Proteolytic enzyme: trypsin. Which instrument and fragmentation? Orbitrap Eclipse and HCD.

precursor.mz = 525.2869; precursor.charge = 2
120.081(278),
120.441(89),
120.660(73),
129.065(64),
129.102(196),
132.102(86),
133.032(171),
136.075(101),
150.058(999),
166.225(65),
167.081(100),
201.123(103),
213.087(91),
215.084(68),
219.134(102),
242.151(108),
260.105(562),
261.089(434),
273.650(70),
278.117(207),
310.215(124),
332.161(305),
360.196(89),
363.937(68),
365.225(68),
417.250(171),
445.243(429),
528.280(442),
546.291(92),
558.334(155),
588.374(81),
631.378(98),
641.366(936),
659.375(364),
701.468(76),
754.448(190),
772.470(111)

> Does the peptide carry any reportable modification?
Modifications to report: none.

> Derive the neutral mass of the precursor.
1048.559 Da = 2 × (m/z − 1.00728).

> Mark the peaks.
  150.058 y1 +M
  278.117 y2 +Q
  445.243 b4
  558.334 b5 +L
  659.375 b6 +T
  772.470 b7 +I
  260.105 y2-H2O
  261.089 y2-NH3
  641.366 b6-H2O
  754.448 b7-H2O
  417.250 a4
  631.378 a6
  242.151 IQ internal
  332.161 PAY internal
  546.291 PAYLT internal
  136.075 immonium Y

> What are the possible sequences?
* LPAYLTIQM (confident, 99%)

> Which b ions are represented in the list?
b4, b5, b6 and b7.

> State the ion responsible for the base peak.
At m/z 150.058 the ion is y1, which denotes the last residue (M), charge 1+.

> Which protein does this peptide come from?
Rho-associated protein kinase 1 (H671_2g6399, A0A061IHR2), residues 1724 to 1732; number of other genes with the same peptide: 4.